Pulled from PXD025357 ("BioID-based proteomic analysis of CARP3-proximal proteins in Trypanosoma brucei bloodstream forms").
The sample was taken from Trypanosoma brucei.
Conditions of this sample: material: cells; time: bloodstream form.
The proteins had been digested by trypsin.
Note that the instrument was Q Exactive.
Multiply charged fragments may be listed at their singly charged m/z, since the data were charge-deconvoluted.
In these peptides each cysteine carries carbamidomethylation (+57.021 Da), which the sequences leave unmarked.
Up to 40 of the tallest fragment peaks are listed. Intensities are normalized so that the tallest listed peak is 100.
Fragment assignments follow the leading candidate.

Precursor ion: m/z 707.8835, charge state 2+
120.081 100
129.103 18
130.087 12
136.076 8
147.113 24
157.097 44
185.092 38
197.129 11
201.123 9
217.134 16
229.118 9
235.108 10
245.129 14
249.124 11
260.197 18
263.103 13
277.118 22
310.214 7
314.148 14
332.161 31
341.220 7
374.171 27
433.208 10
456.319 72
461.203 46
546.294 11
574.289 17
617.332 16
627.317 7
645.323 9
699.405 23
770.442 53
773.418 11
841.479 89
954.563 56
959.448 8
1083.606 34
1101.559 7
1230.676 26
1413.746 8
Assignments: 147.113 (y1) | 260.197 (y2) | 456.319 (y4) | 699.405 (y6) | 770.442 (y7) | 841.479 (y8) | 954.563 (y9) | 1083.606 (y10) | 1230.676 (y11) | 185.092 (b2) | 332.161 (b3) | 461.203 (b4) | 574.289 (b5) | 645.323 (b6) | 959.448 (b9) | 129.103 (y1-H2O) | 130.087 (y1-NH3) | 314.148 (b3-H2O) | 627.317 (b6-H2O) | 157.097 (a2) | 433.208 (a4) | 546.294 (a5) | 617.332 (a6) | 197.129 (int PV) | 217.134 (int PF-CO) | 245.129 (int PF) | 249.124 (int FE-CO) | 277.118 (int FE) | 310.214 (int PVL) | 374.171 (int PFE) | 120.081 (immonium F)
Interpretation: SPFELAANEPVLK
ID confidence: high
Other contenders: none
Modifications: none | Formula: C65H103N15O20 | Calculated mass: 1413.7504 Da | Intensity explained: 92% | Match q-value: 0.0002 | Stretches of unproven order: S1-P2, N8-E9, P10-V11